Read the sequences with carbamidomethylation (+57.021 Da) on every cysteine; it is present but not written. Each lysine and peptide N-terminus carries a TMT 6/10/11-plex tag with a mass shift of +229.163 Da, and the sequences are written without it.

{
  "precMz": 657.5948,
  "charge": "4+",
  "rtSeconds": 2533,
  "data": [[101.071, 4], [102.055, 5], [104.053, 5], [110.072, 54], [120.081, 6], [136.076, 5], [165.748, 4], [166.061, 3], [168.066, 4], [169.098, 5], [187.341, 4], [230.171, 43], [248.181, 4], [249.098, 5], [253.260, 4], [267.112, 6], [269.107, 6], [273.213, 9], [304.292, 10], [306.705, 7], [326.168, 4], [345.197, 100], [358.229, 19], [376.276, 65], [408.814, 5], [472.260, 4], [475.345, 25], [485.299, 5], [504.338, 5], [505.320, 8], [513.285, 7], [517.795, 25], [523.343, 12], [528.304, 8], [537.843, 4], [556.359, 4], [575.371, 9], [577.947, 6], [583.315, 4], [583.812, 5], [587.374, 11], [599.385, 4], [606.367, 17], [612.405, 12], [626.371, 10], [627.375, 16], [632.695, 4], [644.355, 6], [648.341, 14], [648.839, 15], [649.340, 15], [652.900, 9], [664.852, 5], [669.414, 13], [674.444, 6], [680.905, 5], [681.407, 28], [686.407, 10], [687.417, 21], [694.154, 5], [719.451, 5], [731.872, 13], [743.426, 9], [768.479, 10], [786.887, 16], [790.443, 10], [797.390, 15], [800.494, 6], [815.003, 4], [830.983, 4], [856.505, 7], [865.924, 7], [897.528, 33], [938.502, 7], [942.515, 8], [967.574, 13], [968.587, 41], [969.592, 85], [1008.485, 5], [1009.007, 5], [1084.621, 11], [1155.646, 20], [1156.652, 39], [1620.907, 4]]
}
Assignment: QPLTVEHMYEDISQDHVK
Confidence in the match: 0.99
Could also be: n/a
Modifications: only the fixed ones
Molecular formula: C110[13C]8H185N27[15N]2O36S
Precursor error: +1.3 ppm
Explained intensity: 37%
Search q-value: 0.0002
Identified fragments:
376.276: y_1
110.072: imm. H
230.171: tag ion
897.528: b_6
517.795: b_7^2
475.345: y_2
358.229: b_1
786.887: b_11^2
797.390: y_11^2
731.872: y_10^2
669.414: b_4
612.405: y_3
768.479: b_5
528.304: y_7^2
942.515: y_6
306.705: y_3^2
865.924: y_12^2
664.852: b_9^2
1008.485: b_15^2
136.076: imm. Y
102.055: imm. E
583.812: b_8^2 M+1
104.053: imm. M
583.315: b_8^2
101.071: imm. Q

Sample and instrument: Material from Rattus norvegicus was analysed. Conditions of this sample: material: adenohypophysis; multiplexed conditions: negative control and GnRH (gonadorelin) treated. The enzyme used for digestion was trypsin. Recorded with HCD fragmentation (instrument: Q Exactive HF).